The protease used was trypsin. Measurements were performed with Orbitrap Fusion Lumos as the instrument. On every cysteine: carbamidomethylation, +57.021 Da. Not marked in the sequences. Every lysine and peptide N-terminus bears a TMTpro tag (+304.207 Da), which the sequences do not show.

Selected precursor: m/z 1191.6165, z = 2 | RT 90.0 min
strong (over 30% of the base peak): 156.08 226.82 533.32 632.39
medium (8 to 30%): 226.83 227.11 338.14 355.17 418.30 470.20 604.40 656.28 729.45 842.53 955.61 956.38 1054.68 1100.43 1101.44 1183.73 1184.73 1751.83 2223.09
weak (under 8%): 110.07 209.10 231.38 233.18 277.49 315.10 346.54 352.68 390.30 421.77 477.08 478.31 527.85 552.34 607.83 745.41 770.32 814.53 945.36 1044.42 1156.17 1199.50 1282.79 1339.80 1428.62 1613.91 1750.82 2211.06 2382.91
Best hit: LDVPLLVEVGSGENWDQAH (weak); or IDVPLLVEVGSGENWDQAH (weak)
Leucine and isoleucine cannot be told apart here.
Observed mass: 2381.218 Da
Assignments for the leading candidate: 110.07: imm. H | 156.08: y1+ | 209.10: y2-H2O+ | 227.11: y2+ | 338.14: y3-NH3+ | 355.17: y3+ | 390.30: a1+ | 418.30: b1+ | 470.20: y4+ | 533.32: b2+ | 552.34: int PLLVE | 604.40: a3+ | 632.39: b3+ | 656.28: y5+ | 729.45: b4+ | 770.32: y6+ | 814.53: a5+ | 842.53: b5+ | 955.61: b6+ | 956.38: y8+ | 1054.68: b7+ | 1100.43: y10+ | 1183.73: b8+ | 1184.73: b8+ iso1 | 1199.50: y11+ | 1282.79: b9+